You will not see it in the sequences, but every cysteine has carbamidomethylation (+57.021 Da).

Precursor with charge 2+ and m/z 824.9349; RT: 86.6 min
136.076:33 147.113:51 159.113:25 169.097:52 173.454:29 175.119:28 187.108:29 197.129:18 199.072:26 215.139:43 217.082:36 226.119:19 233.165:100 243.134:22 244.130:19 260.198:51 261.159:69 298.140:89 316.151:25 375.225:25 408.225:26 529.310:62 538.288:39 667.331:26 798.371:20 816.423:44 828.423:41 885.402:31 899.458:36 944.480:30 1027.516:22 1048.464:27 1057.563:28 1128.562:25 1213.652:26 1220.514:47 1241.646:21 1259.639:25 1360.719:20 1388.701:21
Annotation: y1 147.113 | y2 261.159 | y3 408.225 | b7 828.423 | b8 899.458 | b9 1027.516 | b10 1128.562 | b11 1241.646 | b12 1388.701 | y2-NH3 244.130 | y12-H2O 1360.719 | a11 1213.652 | precursor-NH3^2 816.423
Putative peptide: RNEELSVAQTLFNK (99%)
Formula: C71H117N21O24 | Calculated mass: 1647.8580 Da | Explained intensity: 30% | Taxon: Fusobacterium nucleatum

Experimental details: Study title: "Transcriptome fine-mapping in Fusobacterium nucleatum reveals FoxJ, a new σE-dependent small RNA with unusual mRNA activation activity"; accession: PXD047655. This one is from Fusobacterium nucleatum subsp. nucleatum ATCC 23726. Conditions of this sample: strain: ATCC 23726; material: cells; genome: NZ_CP028109.1. The protease used was trypsin. Acquisition: HCD on Orbitrap Fusion.